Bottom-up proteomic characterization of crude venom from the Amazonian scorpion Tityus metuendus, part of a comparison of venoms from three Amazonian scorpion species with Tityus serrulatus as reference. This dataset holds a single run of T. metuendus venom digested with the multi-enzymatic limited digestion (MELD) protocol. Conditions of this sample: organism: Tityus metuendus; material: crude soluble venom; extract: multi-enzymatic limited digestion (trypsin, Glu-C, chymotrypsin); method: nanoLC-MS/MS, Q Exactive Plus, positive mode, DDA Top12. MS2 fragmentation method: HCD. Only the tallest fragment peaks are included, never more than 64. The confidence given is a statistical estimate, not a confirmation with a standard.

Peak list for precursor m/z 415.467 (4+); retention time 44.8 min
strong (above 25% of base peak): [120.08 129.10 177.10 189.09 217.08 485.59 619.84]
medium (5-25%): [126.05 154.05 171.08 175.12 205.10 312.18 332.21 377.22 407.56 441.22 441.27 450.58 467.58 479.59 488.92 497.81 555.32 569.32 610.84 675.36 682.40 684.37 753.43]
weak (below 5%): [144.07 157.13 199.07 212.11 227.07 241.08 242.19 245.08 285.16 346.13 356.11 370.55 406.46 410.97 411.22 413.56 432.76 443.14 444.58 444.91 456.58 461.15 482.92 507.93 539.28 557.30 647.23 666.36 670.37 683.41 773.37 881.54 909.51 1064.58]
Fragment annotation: y1 +R 175.12; y2 +H 312.18; y3 +E 441.22; y4 +K 569.32; y4^2+ 285.16; y5 +I 682.40; y6 +A 753.43; y6^2+ 377.22; y7^2+ +K 441.27; y8^2+ +L 497.81; y8^3+ 332.21; y9^2+ +D 555.32; y9^3+ 370.55; y10^2+ +E 619.84; y10^3+ 413.56; y11^2+ +E 684.37; y11^3+ 456.58; y12^3+ +S 485.59; b2 +GF 205.10; y3-H2O^2+ 212.11; y7-NH3^2+ 432.76; y10-H2O^2+ 610.84; y11-H2O^2+ 675.36; b6-H2O 647.23; a2 177.10; parent-H2O^4+ 410.97; int. SE-CO 189.09; int. SE-H2O 199.07; int. SE 217.08; int. ED-H2O 227.07; int. LK 242.19; int. ED 245.08; int. SEE 346.13; int. SEED 461.15; imm(F) 120.08; parent-H2O^4+ iso1 411.22
ID: GFSEEDLKAIKEHR
Est. probability: 99%
Other possibilities: n/a
PTMs: none; Elemental formula: C72H115N21O24; Theoretical neutral mass: 1657.8424 Da; Bond coverage: 12 of 13; Residues the ladder does not order: G1-F2